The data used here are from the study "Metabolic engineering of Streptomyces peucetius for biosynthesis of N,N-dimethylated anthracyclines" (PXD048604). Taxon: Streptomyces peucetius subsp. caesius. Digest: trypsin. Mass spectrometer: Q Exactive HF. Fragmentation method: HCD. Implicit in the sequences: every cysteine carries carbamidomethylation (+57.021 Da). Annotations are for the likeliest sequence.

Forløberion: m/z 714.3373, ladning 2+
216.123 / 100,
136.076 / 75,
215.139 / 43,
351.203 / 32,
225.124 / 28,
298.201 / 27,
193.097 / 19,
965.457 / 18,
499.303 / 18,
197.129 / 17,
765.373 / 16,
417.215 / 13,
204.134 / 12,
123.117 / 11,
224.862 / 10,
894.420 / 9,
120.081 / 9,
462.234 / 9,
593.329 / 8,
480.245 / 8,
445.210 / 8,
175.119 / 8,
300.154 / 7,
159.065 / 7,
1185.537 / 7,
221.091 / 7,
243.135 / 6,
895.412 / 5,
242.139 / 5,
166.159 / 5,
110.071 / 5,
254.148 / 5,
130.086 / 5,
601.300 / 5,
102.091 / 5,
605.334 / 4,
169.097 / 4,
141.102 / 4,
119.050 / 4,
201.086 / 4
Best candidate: unidentified
Precursor neutral mass: 1426.660 Da